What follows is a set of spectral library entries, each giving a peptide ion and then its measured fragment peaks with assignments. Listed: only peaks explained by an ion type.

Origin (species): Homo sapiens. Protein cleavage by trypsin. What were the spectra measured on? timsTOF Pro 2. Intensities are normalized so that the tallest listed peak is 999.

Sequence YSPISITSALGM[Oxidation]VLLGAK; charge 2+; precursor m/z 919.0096
- 275.1690 77 "y3"
- 298.1750 108 "int. SPI"
- 461.2390 48 "b4"
- 501.3390 69 "y5"
- 643.3420 362 "b6-18"
- 661.3530 68 "b6"
- 744.3830 50 "b7-18"
- 762.3990 145 "b7"
- 804.4640 419 "y8"
- 902.4580 94 "b9-18"
- 909.9970 141 "precursor-18^2"
- 988.5830 92 "y10"
- 1033.5590 106 "b10"
- 1034.5620 107 "b10 M+1"
- 1075.6169 227 "y11"
- 1112.6639 80 "y12-64"
- 1113.6670 90 "y12-64 M+1"
- 1176.6620 338 "y12"
- 1289.7560 116 "y13"
- 1376.7660 124 "y14"
- 1586.9070 999 "y16"
Reliability: very strong, 99%